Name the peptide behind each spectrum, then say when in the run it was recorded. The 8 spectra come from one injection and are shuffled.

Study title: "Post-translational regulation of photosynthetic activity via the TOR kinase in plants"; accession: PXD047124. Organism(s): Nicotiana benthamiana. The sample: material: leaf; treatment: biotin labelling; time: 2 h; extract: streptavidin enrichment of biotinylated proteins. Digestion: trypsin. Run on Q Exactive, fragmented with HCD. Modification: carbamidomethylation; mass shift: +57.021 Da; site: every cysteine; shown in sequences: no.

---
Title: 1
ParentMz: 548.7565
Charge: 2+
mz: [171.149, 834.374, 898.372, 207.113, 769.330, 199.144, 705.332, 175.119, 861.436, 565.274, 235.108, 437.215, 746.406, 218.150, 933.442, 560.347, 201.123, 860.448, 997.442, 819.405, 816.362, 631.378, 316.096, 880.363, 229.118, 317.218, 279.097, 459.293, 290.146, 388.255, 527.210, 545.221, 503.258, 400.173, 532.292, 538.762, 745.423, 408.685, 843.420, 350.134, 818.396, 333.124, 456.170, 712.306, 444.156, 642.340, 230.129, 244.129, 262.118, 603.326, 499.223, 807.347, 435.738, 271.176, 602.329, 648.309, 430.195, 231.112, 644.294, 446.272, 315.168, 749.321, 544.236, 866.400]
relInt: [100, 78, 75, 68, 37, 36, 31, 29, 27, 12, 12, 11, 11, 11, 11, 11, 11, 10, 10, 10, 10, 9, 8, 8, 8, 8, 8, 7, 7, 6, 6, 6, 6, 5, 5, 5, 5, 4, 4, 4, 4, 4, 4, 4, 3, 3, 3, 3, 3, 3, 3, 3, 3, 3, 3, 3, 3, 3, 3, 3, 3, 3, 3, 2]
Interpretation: VVEGM[Oxidation]QFDR (almost certain)
Identified fragments: a2 (171.149), y1 (175.119), b2 (199.144), int VE-CO (201.123), int VE (229.118), y2 (290.146), int GM[Oxidation]Q (333.124), y3 (437.215), y8²⁺ (499.223), y4 (565.274), y5-CH4SO (648.309), y6-CH4SO (705.332), y5 (712.306), y6 (769.330), y7-CH4SO (834.374), y7-H2O (880.363), y7 (898.372), y8-CH4SO (933.442), y8 (997.442)
RT: 16.6 min

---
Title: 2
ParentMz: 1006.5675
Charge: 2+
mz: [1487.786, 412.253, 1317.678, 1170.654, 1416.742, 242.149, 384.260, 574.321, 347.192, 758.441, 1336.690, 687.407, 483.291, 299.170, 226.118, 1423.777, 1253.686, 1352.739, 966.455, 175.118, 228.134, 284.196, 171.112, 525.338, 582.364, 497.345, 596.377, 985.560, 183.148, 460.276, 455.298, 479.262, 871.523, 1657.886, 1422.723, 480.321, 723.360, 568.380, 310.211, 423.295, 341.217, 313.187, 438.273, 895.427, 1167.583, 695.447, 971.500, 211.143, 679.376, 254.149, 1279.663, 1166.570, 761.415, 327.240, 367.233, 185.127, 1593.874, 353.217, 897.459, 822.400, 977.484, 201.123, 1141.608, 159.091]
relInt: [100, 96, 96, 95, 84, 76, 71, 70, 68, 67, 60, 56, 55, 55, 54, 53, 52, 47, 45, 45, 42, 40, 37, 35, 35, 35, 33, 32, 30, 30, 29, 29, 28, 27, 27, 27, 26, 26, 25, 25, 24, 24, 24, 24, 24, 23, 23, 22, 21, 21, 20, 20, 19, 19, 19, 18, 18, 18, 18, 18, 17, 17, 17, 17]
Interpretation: IGLAGLAVM[Oxidation]GQNLALNIAEK (almost certain)
Identified fragments: b2 (171.112), int LA (185.127), int NL (228.134), int GLA (242.149), b3 (284.196), int NLA (299.170), int AGLA (313.187), int LNI (341.217), y3 (347.192), a5 (384.260), b5 (412.253), y4 (460.276), a6 (497.345), b6 (525.338), a7 (568.380), y5 (574.321), b7 (596.377), y6 (687.407), b8 (695.447), y7 (758.441), y8 (871.523), y9 (985.560), b12 (1141.608), y11 (1170.654), y12-CH4SO (1253.686), y12 (1317.678), y13 (1416.742), y14 (1487.786), y16 (1657.886)
RT: 50.2 min

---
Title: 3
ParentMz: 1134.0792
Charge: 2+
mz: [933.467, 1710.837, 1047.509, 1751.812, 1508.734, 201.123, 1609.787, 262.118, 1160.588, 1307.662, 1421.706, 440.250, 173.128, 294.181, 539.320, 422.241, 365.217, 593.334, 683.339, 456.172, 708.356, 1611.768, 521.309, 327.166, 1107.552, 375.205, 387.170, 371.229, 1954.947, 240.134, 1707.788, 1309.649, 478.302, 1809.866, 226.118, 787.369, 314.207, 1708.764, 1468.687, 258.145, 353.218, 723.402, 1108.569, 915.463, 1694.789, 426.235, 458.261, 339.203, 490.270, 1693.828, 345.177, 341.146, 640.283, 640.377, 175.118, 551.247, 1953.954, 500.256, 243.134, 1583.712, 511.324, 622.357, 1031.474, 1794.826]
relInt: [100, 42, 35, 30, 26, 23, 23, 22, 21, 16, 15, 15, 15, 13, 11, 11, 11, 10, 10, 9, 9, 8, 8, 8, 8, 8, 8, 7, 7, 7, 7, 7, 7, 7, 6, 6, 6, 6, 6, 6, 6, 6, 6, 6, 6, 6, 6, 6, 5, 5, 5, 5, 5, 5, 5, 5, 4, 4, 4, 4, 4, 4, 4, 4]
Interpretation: SILGSVTTSNFLNPQDDLAFK (almost certain)
Identified fragments: a2 (173.128), b2 (201.123), int PQ (226.118), int LGS-H2O (240.134), int LGS (258.145), int NF (262.118), y2 (294.181), b3 (314.207), int PQD (341.146), int GSVT (345.177), b4-H2O (353.218), y3 (365.217), b4 (371.229), int NFL (375.205), b5-H2O (440.250), int PQDD (456.172), b5 (458.261), y4 (478.302), b6-H2O (539.320), y5 (593.334), y6 (708.356), y8-H2O (915.463), y8 (933.467), y9 (1047.509), y10 (1160.588), y11 (1307.662), y12 (1421.706), y13 (1508.734), y14 (1609.787), y15 (1710.837), y18 (1953.954), y18 M+1 (1954.947)
RT: 49.7 min

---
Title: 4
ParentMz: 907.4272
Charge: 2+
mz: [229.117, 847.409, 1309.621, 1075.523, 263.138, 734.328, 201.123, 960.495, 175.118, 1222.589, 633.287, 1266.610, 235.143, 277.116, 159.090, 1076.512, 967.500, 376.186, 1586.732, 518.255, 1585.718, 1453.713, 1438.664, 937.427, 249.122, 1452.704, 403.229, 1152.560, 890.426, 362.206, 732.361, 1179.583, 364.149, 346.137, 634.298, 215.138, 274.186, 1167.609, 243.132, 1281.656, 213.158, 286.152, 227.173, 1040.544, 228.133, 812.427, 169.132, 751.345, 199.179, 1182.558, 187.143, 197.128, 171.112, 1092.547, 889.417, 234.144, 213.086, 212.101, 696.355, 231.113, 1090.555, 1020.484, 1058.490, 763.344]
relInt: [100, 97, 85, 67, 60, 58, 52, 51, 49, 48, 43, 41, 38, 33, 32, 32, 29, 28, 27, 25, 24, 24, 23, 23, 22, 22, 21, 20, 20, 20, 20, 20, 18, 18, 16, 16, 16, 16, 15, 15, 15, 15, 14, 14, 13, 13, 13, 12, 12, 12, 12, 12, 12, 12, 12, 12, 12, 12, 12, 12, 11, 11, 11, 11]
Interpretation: VEFESFDILTDDEVR (almost certain)
Identified fragments: y1 (175.118), int LT-CO (187.143), int LT-H2O (197.128), int IL-CO (199.179), a2 (201.123), int LT (215.138), int IL (227.173), b2 (229.117), int EF-CO (249.122), y2 (274.186), int EF (277.116), int FES-H2O (346.137), int FES (364.149), b3 (376.186), y3 (403.229), y4 (518.255), y5 (633.287), y6 (734.328), y7 (847.409), y8 (960.495), y9-NH3 (1058.490), y9 (1075.523), y10 (1222.589), y11 (1309.621), y12 (1438.664), y13 (1585.718), y13 M+1 (1586.732)
RT: 45.5 min

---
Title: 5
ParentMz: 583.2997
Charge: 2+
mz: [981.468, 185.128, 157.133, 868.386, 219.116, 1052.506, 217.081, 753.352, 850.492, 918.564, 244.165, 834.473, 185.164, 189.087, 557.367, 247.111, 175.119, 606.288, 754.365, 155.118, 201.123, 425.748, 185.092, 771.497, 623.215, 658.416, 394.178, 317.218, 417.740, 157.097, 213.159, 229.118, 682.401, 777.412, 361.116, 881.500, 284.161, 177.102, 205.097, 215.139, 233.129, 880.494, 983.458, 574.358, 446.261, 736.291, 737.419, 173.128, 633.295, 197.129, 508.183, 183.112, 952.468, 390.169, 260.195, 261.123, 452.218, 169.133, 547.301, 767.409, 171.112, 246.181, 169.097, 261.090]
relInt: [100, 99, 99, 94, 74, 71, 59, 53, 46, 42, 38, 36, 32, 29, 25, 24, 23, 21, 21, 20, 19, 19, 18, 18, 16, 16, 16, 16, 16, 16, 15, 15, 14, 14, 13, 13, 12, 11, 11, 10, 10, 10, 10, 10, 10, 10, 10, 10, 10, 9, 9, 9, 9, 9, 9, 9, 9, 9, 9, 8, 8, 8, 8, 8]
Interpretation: IALDFCEAVK (almost certain)
Identified fragments: a2 (157.133), b2 (185.128), y2 (246.181), y3 (317.218), int CEA (361.116), y4 (446.261), int FCEA (508.183), y5 (606.288), y6 (753.352), y7 (868.386), y8 (981.468), y9 (1052.506)
RT: 33.4 min

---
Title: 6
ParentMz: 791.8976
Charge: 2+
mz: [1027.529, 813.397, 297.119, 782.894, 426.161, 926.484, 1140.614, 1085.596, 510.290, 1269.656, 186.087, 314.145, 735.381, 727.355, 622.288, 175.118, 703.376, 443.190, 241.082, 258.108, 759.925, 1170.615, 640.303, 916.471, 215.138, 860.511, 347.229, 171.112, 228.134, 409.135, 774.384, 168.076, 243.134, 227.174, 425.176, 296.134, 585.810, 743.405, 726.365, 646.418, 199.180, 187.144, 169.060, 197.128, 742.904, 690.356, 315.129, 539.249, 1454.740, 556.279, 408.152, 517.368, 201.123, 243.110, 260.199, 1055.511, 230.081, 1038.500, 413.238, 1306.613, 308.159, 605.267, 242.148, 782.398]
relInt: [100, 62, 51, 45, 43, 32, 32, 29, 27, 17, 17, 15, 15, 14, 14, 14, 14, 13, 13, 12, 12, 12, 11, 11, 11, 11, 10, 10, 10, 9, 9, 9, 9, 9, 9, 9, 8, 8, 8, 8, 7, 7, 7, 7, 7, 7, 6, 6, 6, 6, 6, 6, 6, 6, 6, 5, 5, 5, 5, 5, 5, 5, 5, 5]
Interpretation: QGQEITISTDYSIK (highly likely)
Identified fragments: b2-H2O (168.076), b2-NH3 (169.060), b2 (186.087), int IT-CO (187.144), int IT-H2O (197.128), int IS (201.123), int IT (215.138), int EI (243.134), int QE (258.108), y2 (260.199), b3-H2O (296.134), b3-NH3 (297.119), b3 (314.145), int GQE (315.129), y3 (347.229), b4-H2O (425.176), b4-NH3 (426.161), b4 (443.190), y4 (510.290), b5-NH3 (539.249), b5 (556.279), y12-H2O²⁺ (690.356), y6 (726.365), p-H2O²⁺ (782.894), y7 (813.397), y8 (926.484), y9 (1027.529), b10-H2O (1055.511), y10 (1140.614), y11 (1269.656), y13 (1454.740)
RT: 30.0 min

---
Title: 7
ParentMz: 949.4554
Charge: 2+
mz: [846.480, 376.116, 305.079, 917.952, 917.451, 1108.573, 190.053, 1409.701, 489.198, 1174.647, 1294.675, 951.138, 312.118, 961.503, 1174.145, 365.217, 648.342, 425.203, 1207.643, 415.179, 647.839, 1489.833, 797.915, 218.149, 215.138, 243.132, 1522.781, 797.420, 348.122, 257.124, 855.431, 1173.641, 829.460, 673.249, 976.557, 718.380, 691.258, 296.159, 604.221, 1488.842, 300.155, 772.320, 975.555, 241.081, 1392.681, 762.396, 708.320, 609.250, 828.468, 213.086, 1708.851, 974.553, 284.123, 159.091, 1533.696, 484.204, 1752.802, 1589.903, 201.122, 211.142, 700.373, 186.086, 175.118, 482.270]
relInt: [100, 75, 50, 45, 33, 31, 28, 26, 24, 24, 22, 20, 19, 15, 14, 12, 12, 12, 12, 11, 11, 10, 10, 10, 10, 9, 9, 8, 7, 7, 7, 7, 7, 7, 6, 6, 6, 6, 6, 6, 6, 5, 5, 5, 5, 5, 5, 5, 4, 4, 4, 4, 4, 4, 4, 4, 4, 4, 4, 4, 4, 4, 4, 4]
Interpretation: [Acetyl]-M[Oxidation]DALDSVFDPLRDFAK (almost certain)
Identified fragments: b1 (190.053), y2-NH3 (201.122), int PL (211.142), int DP (213.086), y2 (218.149), b2-CH4SO (241.081), int DAL (300.155), b2 (305.079), b3-CH4SO (312.118), a3 (348.122), y3 (365.217), b3 (376.116), int DALD (415.179), b4-CH4SO (425.203), int DPLR (482.270), b4 (489.198), b5 (604.221), y11²⁺ (647.839), y11²⁺ M+1 (648.342), b6-H2O (673.249), b6 (691.258), int PLRDFA (700.373), b7-H2O (772.320), y14²⁺ (797.420), y14²⁺ M+1 (797.915), y7-H2O (828.468), y7-NH3 (829.460), y7 (846.480), p-CH4SO²⁺ (917.451), p-CH4SO²⁺ M+1 (917.952), y8 (961.503), y9 (1108.573), y10 (1207.643), y11 (1294.675), y12-NH3 (1392.681), y12 (1409.701), y13 (1522.781), b13 (1533.696), y15 (1708.851)
RT: 54.7 min

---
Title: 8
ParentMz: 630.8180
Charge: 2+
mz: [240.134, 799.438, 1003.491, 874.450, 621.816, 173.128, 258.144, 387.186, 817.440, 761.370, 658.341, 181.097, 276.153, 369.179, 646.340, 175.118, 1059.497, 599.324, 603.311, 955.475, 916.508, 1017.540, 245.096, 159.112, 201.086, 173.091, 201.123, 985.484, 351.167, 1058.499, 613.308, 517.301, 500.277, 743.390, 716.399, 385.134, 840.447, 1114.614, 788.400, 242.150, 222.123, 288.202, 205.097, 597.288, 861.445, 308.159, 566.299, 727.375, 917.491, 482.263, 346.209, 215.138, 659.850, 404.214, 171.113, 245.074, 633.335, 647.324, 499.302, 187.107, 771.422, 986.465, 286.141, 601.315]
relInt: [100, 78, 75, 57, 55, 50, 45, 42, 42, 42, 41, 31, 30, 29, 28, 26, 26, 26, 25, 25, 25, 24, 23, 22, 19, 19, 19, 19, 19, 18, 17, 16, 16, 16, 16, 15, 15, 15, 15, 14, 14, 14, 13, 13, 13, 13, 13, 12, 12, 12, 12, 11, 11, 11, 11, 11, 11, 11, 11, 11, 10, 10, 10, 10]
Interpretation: EKELDELQEK (almost certain)
Identified fragments: b2-H2O (240.134), int LQ (242.150), b2 (258.144), y2 (276.153), b3-H2O (369.179), b3 (387.186), y3 (404.214), b4-H2O (482.263), b4 (500.277), y4 (517.301), y9²⁺ (566.299), b5-H2O (597.288), p-H2O²⁺ (621.816), y5 (646.340), y6 (761.370), y7 (874.450), b8 (985.484), y8-NH3 (986.465), y8 (1003.491)
RT: 17.9 min